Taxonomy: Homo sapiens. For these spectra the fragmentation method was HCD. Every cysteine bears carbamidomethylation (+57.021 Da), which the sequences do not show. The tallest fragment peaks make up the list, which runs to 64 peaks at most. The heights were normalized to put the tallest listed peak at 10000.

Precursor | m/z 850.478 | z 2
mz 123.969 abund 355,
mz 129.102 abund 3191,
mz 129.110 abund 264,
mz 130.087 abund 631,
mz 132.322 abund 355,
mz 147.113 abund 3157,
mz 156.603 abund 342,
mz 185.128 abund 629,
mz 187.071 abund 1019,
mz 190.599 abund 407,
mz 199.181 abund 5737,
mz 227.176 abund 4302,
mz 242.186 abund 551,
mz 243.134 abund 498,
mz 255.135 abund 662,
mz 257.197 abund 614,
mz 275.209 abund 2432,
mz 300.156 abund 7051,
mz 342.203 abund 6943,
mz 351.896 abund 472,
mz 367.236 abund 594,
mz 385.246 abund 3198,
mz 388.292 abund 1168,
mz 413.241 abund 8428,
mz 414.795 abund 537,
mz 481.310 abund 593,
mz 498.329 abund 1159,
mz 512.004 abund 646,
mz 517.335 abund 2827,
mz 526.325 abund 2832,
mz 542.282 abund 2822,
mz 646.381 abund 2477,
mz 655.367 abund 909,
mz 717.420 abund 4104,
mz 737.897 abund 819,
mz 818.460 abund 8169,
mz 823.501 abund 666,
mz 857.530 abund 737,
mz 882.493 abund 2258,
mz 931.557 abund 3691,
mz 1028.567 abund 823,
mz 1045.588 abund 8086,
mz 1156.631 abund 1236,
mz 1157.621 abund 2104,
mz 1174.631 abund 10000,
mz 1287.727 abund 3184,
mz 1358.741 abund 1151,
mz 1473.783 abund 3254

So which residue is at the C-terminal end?
Lysine, written K.

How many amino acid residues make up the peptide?
Length: 15 residues.

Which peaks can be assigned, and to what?
147.113 [y(1) +K], 275.209 [y(2) +K], 388.292 [y(3) +L], 517.335 [y(4) +E], 646.381 [y(5) +E], 717.420 [y(6) +A], 818.460 [y(7) +T], 931.557 [y(8) +L], 1045.588 [y(9) +N], 1174.631 [y(10) +E], 1287.727 [y(11) +L], 1358.741 [y(12) +A], 1473.783 [y(13) +D], 227.176 [b(2) +IL], 342.203 [b(3) +D], 413.241 [b(4) +A], 526.325 [b(5) +L], 655.367 [b(6) +E], 882.493 [b(8) +NL], 129.102 [y(1)-H2O], 130.087 [y(1)-NH3], 257.197 [y(2)-H2O], 1028.567 [y(9)-NH3], 1156.631 [y(10)-H2O], 199.181 [a(2)], 385.246 [a(4)], 498.329 [a(5)], 185.128 [int AL], 187.071 [int DA], 242.186 [int LK], 243.134 [int LE], 300.156 [int LDA]

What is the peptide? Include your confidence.
ILDALENLTAEELKK
P(correct): 99%

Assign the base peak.
m/z: 1174.631 | Ion: y(10) | Description: the last 10 residues (ENLTAEELKK), charge 1+

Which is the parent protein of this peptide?
Apoptosis-associated speck-like protein containing a CARD (PYCARD, Q9ULZ3), residues 8 to 22.

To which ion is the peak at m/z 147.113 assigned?
Ion: y(1). m/z: 147.113. Corresponds to the last residue (K), charge 1+.